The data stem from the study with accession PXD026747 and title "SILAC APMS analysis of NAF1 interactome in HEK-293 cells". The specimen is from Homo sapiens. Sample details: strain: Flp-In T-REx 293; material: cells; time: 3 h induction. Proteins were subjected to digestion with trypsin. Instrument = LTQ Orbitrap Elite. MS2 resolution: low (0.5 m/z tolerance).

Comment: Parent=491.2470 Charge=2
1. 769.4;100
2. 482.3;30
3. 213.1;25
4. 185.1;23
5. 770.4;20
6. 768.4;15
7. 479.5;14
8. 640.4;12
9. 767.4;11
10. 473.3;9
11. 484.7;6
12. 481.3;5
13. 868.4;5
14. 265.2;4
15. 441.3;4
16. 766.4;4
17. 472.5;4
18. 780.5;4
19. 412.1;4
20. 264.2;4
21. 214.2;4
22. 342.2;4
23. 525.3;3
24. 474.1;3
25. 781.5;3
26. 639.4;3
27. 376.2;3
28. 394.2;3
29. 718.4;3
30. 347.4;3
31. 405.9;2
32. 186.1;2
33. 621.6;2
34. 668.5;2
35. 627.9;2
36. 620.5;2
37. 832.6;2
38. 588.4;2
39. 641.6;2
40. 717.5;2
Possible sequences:
1) LVEDMENK(+4) [very high]
PTMs: a SILAC label on K8 | Monoisotopic mass: 980.4787 Da | Mass error: +0.8 ppm | Matched intensity: 65% | Cleavages seen: 6 of 7 | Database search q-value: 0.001
Fragment annotation:
1. 769.4;100 = y(6)
2. 482.3;30 = precursor-H2O^2
3. 213.1;25 = b(2)
4. 185.1;23 = a(2)
5. 770.4;20 = y(6) 13C
6. 768.4;15 = n/a
7. 479.5;14 = n/a
8. 640.4;12 = y(5)
9. 767.4;11 = n/a
10. 473.3;9 = n/a
11. 484.7;6 = n/a
12. 481.3;5 = n/a
13. 868.4;5 = y(7)
14. 265.2;4 = y(2)
15. 441.3;4 = n/a
16. 766.4;4 = n/a
17. 472.5;4 = n/a
18. 780.5;4 = n/a
19. 412.1;4 = n/a
20. 264.2;4 = n/a
21. 214.2;4 = n/a
22. 342.2;4 = b(3)
23. 525.3;3 = y(4)
24. 474.1;3 = n/a
25. 781.5;3 = n/a
26. 639.4;3 = n/a
27. 376.2;3 = n/a
28. 394.2;3 = y(3)
29. 718.4;3 = n/a
30. 347.4;3 = n/a
31. 405.9;2 = n/a
32. 186.1;2 = n/a
33. 621.6;2 = n/a
34. 668.5;2 = n/a
35. 627.9;2 = n/a
36. 620.5;2 = n/a
37. 832.6;2 = n/a
38. 588.4;2 = b(5)
39. 641.6;2 = y(5) 13C
40. 717.5;2 = n/a